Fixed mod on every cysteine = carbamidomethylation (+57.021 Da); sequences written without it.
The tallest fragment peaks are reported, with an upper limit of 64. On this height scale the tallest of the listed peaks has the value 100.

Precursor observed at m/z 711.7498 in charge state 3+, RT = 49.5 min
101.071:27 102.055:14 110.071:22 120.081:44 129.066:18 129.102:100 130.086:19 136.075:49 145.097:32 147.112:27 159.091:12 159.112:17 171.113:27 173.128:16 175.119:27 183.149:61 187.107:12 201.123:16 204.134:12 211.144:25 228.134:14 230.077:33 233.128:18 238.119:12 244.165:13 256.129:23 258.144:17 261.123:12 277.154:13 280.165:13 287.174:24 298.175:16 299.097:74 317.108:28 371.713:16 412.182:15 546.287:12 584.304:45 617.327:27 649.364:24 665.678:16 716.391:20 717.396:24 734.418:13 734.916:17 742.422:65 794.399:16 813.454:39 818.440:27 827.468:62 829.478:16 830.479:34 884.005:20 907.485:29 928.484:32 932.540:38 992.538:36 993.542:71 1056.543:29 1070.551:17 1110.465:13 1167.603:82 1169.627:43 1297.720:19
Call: IGVPLSVAVKLQDAPSGQVVR, confident, 99%
Modifications: none
Molecular formula: C95H165N27O28
Theoretical neutral mass: 2132.2317 Da
Backbone bonds with an ion: 12 of 20
Identified fragments: 175.119 is y1; 742.422 is y7; 371.713 is y7++; 813.454 is y8; 928.484 is y9; 1056.543 is y10; 1169.627 is y11; 1297.720 is y12; 649.364 is y12++; 734.418 is y14++; 827.468 is y16++; 884.005 is y17++; 932.540 is y18++; 171.113 is b2; 238.119 is internal APS-H2O; 256.129 is internal APS; 258.144 is internal SVA; 280.165 is internal PLS-H2O; 298.175 is internal PLS; 412.182 is internal QDAP; 101.071 is Imm-Q; 734.916 is y14++ iso1

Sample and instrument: The digesting enzyme was trypsin. These spectra were measured on Q Exactive HF-X.